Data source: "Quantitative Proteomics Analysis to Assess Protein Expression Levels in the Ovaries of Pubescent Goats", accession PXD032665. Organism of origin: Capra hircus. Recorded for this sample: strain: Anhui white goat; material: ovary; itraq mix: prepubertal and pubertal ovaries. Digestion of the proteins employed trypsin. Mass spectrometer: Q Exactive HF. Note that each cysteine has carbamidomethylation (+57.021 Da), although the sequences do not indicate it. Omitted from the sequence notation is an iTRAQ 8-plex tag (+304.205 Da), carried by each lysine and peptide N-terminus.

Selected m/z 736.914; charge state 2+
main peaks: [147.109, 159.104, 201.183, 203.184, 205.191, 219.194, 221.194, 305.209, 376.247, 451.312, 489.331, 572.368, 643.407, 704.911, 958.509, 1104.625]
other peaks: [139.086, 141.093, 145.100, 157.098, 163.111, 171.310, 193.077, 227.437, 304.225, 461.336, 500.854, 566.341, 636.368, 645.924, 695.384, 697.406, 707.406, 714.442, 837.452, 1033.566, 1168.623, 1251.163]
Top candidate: ALM[Oxidation]AAEDK
Confidence: 99%
Other contenders: -
PTMs: oxidation on M3
Molecular formula: C49[13C]14H109N15[15N]2O20S
Cleavages seen: 7 of 7
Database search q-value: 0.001
Protein: Tropomyosin alpha-1 chain (A0A452EAY9)
Measured neutral mass: 1471.813 Da
Fragment matches:
305.21 cleaved tag
376.25 b1
451.31 y1
461.34 a2
489.33 b2
566.34 y2
572.37 b3-CH4SO
636.37 b3
643.41 b4-CH4SO
695.38 y3
704.91 parent-CH4SO^2+
707.41 b4
714.44 b5-CH4SO
837.45 y5
958.51 b7-CH4SO